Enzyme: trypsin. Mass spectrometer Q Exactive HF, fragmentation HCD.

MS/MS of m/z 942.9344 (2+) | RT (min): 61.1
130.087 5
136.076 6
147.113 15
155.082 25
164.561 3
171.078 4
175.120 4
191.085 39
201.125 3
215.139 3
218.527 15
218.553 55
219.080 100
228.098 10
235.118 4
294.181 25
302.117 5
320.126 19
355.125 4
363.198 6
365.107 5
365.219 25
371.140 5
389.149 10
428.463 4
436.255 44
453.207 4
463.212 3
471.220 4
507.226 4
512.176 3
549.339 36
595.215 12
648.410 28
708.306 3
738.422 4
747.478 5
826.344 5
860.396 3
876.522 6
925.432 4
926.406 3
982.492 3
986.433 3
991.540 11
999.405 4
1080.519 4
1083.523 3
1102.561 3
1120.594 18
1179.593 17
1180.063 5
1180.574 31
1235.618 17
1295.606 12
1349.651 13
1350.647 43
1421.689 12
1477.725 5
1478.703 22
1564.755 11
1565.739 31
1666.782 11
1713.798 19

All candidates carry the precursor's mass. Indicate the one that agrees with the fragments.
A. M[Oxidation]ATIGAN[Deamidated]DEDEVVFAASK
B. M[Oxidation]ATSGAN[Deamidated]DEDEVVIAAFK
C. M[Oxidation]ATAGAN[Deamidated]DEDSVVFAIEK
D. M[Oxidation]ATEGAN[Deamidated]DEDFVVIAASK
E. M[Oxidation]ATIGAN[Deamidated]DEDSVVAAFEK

The answer is B, M[Oxidation]ATSGAN[Deamidated]DEDEVVIAAFK. Matched ions (b and y): 5 for A, 18 for B, 5 for C, 5 for D and 5 for E.

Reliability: near certain
Matched peaks:
130.087,y1-NH3
147.113,y1
155.082,b2-CH4SO
191.085,a2
219.080,b2
294.181,y2
302.117,b3-H2O
320.126,b3
365.219,y3
389.149,b4-H2O
436.255,y4
471.220,b6-CH4SO
549.339,y5
648.410,y6
747.478,y7
876.522,y8
991.540,y9
1120.594,y10
1235.618,y11
1350.647,y12
1421.689,y13
1478.703,y14
1565.739,y15
1666.782,y16